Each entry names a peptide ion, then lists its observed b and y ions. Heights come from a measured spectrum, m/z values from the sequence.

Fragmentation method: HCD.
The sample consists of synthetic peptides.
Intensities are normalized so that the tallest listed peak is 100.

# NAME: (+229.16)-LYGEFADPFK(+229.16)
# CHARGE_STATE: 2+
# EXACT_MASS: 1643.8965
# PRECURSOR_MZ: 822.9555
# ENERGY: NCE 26
peak & m/z & Height & Ion \\
1 & 343.254 & 9 & b1 \\
2 & 376.276 & 5 & y1 \\
3 & 506.318 & 6 & b2 \\
4 & 620.397 & 100 & y3 \\
5 & 692.382 & 6 & b4 \\
6 & 735.424 & 3 & y4 \\
7 & 806.461 & 3 & y5 \\
8 & 839.450 & 3 & b5 \\
9 & 910.487 & 4 & b6 \\
10 & 953.529 & 5 & y6 \\
11 & 1025.514 & 92 & b7 \\
12 & 1139.593 & 4 & y8 \\
13 & 1269.635 & 3 & b9 \\
14 & 1302.657 & 6 & y9 \\
END

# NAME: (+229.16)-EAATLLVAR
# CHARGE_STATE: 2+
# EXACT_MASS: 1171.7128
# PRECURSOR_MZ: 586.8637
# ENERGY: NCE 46
peak & m/z & Height & Ion \\
1 & 175.119 & 79 & y1 \\
2 & 246.156 & 12 & y2 \\
3 & 345.224 & 8 & y3 \\
4 & 359.213 & 32 & b1 \\
5 & 430.250 & 26 & b2 \\
6 & 458.309 & 7 & y4 \\
7 & 501.287 & 44 & b3 \\
8 & 571.393 & 6 & y5 \\
9 & 602.335 & 100 & b4 \\
10 & 672.440 & 4 & y6 \\
11 & 715.419 & 57 & b5 \\
12 & 743.477 & 5 & y7 \\
13 & 814.515 & 16 & y8 \\
14 & 828.503 & 16 & b6 \\
END

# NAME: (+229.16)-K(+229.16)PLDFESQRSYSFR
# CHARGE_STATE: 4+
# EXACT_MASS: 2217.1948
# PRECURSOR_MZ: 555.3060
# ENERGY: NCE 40
peak & m/z & Height & Ion \\
1 & 175.119 & 42 & y1 \\
2 & 294.218 & 33 & b1(2+) \\
3 & 322.187 & 5 & y2 \\
4 & 342.744 & 3 & b2(2+) \\
5 & 399.286 & 6 & b3(2+) \\
6 & 408.212 & 2 & y6(2+) \\
7 & 409.219 & 14 & y3 \\
8 & 456.800 & 100 & b4(2+) \\
9 & 472.241 & 2 & y7(2+) \\
10 & 515.757 & 27 & y8(2+) \\
11 & 520.636 & 4 & b9(3+) \\
12 & 530.334 & 19 & b5(2+) \\
13 & 549.647 & 4 & b10(3+) \\
14 & 572.283 & 13 & y4 \\
15 & 580.278 & 3 & y9(2+) \\
16 & 587.428 & 11 & b1 \\
17 & 594.855 & 25 & b6(2+) \\
18 & 604.002 & 3 & b11(3+) \\
19 & 633.012 & 8 & b12(3+) \\
20 & 638.371 & 9 & b7(2+) \\
21 & 653.812 & 59 & y10(2+) \\
22 & 659.315 & 33 & y5 \\
23 & 682.035 & 7 & b13(3+) \\
24 & 711.326 & 9 & y11(2+) \\
25 & 767.868 & 7 & y12(2+) \\
26 & 816.394 & 45 & y13(2+) \\
27 & 912.592 & 2 & b4 \\
28 & 943.474 & 2 & y7 \\
29 & 949.015 & 1 & b12(2+) \\
30 & 1306.617 & 2 & y10 \\
END